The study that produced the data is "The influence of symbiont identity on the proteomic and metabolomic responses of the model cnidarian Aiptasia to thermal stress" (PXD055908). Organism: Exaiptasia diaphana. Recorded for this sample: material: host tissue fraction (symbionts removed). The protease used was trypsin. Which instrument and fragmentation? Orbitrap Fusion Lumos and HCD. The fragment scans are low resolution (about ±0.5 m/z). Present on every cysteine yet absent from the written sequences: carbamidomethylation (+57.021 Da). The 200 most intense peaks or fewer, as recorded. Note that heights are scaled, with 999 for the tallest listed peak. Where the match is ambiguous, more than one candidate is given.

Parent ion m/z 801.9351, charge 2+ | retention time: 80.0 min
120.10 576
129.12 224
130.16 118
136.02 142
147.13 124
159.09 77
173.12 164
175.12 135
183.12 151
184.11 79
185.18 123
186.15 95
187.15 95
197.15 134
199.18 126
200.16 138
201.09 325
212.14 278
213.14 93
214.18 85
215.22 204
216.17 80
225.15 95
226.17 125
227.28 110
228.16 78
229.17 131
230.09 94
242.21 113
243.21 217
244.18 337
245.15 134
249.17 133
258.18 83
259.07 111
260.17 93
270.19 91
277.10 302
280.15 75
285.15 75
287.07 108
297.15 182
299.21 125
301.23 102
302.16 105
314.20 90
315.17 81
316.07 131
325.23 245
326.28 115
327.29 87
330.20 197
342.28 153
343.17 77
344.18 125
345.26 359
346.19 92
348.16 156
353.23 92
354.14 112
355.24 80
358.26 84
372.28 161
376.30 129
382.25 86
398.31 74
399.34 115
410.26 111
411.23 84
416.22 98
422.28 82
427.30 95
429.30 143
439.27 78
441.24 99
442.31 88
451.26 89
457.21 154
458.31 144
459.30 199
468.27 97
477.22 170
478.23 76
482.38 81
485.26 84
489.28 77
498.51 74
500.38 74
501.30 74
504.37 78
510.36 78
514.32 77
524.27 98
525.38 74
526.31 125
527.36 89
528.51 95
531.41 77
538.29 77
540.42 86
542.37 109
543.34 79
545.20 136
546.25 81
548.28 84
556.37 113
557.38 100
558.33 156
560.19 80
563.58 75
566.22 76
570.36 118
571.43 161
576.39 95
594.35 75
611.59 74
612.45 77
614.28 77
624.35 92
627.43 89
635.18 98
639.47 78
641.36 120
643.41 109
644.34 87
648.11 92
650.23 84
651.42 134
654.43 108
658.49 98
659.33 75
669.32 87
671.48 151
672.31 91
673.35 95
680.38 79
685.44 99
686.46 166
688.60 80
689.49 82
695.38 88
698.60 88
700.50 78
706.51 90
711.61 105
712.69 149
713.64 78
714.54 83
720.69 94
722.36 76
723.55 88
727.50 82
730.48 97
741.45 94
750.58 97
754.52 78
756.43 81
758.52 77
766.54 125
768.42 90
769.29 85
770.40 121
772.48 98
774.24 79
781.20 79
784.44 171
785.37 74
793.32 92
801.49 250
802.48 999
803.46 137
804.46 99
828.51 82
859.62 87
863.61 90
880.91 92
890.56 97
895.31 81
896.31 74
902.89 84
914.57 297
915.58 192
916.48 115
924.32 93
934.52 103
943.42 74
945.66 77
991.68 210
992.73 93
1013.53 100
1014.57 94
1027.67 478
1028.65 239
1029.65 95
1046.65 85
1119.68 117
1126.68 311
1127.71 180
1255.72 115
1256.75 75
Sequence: EAFEVLLDDIITPK
Confidence: near certain
PTMs: none
Calculated mass: 1601.8552 Da
Backbone bonds with an ion: 11 of 13
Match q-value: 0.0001
Source protein: Poly [ADP-ribose] polymerase (A0A913YTP7)
Protein positions: 397-410
Measured neutral mass: 1601.856 Da
Stretches of unproven order: E1-A2, L7-D8
Fragment assignments: 120.10 [F immonium]; 129.12 [y1-H2O]; 147.13 [y1]; 173.12 [a2]; 183.12 [b2-H2O]; 201.09 [b2]; 226.17 [y2-H2O]; 244.18 [y2]; 330.20 [b3-H2O]; 345.26 [y3]; 348.16 [b3]; 458.31 [y4]; 459.30 [b4-H2O]; 477.22 [b4]; 548.28 [a5]; 558.33 [b5-H2O]; 571.43 [y5]; 576.39 [b5]; 686.46 [y6]; 689.49 [b6]; 784.44 [b7-H2O or y7-NH3]; 914.57 [y8]; 915.58 [y8 iso1]; 1027.67 [y9]; 1028.65 [y9 iso1]; 1126.68 [y10]; 1127.71 [y10 iso1]; 1255.72 [y11]; 1256.75 [y11 iso1]